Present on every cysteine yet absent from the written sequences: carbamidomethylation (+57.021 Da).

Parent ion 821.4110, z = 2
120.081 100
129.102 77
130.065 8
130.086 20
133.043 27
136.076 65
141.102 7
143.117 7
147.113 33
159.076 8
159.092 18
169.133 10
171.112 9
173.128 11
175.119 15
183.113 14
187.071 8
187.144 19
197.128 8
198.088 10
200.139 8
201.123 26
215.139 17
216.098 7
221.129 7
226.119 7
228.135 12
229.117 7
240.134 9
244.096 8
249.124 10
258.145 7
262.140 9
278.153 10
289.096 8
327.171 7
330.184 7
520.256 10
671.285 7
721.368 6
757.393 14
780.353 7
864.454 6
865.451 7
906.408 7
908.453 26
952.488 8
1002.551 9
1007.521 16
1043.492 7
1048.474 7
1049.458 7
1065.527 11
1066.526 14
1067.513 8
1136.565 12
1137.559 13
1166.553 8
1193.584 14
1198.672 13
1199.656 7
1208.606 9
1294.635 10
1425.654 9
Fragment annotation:
147.113 y1 +K
520.256 y4 +NMQ
908.453 y8
1007.521 y9 +V
1136.565 y10 +E
1193.584 y11 +G
1294.635 y12 +T
201.123 b2 +LS
129.102 y1-H2O
130.086 y1-NH3
258.145 y2-NH3
183.113 b2-H2O
330.184 b3-H2O
173.128 a2
120.081 immonium F
1137.559 y10 M+1
Suggested sequence: LSFTGEVSTTVNMQK, very high
Modified residues: none; Formula: C70H116N18O25S; Precursor mass error: -0.3 ppm; Cleavages seen: 8 of 14; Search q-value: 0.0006; Order taken from the database: L1-S2, S8-V11, N12-Q14

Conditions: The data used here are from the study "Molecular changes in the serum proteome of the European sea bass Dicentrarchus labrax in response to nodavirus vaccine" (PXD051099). The sample originates from Dicentrarchus labrax. The sample: material: blood serum. Digested with trypsin. Tandem mass spectra were obtained on Orbitrap Exploris 480.